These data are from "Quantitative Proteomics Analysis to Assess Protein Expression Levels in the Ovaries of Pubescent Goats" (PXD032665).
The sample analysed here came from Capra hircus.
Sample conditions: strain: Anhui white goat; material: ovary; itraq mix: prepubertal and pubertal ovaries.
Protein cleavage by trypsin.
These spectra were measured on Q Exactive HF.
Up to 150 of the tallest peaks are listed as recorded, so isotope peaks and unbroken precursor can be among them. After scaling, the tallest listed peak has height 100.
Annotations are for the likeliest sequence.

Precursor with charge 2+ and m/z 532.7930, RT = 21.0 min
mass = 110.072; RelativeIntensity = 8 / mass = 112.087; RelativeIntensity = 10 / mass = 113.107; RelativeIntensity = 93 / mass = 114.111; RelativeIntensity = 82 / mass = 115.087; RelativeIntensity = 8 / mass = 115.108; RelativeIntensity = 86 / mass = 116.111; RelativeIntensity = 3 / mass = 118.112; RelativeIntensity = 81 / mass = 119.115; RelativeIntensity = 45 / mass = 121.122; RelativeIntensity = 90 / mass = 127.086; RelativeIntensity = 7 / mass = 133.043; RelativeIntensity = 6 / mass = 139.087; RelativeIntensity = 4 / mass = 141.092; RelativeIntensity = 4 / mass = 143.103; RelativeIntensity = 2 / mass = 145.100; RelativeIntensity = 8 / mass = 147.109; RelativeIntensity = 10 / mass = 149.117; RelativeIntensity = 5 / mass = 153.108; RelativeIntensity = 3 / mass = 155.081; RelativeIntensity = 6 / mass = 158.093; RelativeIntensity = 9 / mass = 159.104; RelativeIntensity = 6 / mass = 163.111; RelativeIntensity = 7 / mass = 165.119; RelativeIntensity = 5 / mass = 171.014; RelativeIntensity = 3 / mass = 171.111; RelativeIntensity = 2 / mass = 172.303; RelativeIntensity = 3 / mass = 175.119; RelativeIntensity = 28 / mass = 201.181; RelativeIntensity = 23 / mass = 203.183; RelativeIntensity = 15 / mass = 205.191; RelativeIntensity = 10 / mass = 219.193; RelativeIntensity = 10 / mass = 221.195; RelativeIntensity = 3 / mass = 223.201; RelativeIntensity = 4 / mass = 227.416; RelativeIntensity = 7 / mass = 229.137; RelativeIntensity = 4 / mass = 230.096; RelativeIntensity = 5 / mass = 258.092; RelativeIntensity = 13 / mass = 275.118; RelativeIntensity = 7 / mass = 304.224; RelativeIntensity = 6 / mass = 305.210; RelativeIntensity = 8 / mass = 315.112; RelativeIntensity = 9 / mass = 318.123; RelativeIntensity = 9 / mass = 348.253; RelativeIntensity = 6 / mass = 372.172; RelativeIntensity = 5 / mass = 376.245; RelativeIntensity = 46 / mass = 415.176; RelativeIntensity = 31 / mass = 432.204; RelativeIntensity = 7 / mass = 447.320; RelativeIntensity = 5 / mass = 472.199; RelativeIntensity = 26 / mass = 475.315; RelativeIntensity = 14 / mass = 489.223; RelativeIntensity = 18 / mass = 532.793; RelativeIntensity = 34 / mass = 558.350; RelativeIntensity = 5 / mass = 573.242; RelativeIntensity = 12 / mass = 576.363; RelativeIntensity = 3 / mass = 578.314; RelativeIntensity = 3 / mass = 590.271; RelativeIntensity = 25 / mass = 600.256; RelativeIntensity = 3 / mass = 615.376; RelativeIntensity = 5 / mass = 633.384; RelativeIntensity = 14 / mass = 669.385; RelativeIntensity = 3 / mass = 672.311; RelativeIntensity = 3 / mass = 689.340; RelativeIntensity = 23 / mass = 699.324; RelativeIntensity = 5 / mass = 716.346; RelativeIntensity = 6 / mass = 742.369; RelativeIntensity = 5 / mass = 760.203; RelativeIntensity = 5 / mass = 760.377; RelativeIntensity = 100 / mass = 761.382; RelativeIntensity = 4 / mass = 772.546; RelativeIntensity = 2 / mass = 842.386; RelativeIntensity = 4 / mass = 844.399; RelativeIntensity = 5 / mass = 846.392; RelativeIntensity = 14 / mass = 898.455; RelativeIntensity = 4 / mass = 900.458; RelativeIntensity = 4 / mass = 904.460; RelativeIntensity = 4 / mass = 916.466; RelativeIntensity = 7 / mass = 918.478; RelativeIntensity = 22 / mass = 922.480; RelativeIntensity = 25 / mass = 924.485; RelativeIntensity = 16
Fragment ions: 175.119 is y1 +R | 432.204 is y3 +PC(+57.02) | 489.223 is y4 +G | 590.271 is y5 +T | 689.340 is y6 +V | 376.245 is b1 +(+304.21)-A | 475.315 is b2 +V | 576.363 is b3 +T | 633.384 is b4 +G | 158.093 is y1-NH3 | 318.123 is y2-NH3 | 415.176 is y3-NH3 | 472.199 is y4-NH3 | 573.242 is y5-NH3 | 672.311 is y6-NH3 | 558.350 is b3-H2O | 615.376 is b4-H2O | 348.253 is a1 | 447.320 is a2 | 532.793 is precursor++ | 315.112 is int. GPC(+57.02) | 112.087 is imm(R-NH3) | 133.043 is imm(C(cam)) | 305.210 is cleaved tag | 113.107 is reporter | 114.111 is reporter | 115.108 is reporter | 116.111 is reporter | 118.112 is reporter | 119.115 is reporter | 121.122 is reporter
Rank 1: (+304.21)-AVTGPC(+57.02)R 98%
Calculated monoisotopic mass: 1063.5751 Da
Precursor error: -3.4 ppm
Bonds covered: 5 of 6
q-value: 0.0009
Observed mass: 1063.571 Da
Residues whose order the peaks leave open: P5-C6